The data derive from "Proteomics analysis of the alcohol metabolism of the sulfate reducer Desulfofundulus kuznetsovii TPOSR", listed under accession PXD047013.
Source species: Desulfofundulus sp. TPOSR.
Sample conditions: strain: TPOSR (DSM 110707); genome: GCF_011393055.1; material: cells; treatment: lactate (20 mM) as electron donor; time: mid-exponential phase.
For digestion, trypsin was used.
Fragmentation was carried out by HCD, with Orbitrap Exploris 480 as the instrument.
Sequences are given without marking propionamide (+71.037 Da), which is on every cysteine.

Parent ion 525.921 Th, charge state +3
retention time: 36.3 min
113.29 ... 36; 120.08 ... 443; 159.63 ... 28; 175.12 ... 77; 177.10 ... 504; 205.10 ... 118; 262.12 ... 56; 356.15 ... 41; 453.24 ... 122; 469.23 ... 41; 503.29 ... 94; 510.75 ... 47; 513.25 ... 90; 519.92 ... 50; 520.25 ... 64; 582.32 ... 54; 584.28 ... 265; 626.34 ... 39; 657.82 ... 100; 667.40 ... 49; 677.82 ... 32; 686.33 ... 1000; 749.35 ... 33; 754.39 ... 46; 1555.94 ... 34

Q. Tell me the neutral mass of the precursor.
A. Evaluating 3 × (m/z − 1.00728) gives 1574.741 Da.

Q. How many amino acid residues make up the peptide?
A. Residues: 13.

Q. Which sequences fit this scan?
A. GFGFFDRMDQSLR (99%)

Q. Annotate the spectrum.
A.
- 686.33: y11^2+
- 177.10: a2
- 120.08: imm F
- 584.28: y9^2+
- 453.24: y7^2+
- 205.10: b2
- 657.82: y10^2+
- 503.29: y4
- 175.12: y1
- 520.25: parent-17^3+
- 262.12: b3
- 519.92: parent-18^3+
- 510.75: y8^2+
- 749.35: y6
- 677.82: y11-17^2+

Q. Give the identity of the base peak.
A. The peak at m/z 686.33 belongs to y11^2+, i.e. the last 11 residues (GFFDRMDQSLR), charge 2+.

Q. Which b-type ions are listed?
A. b2 and b3.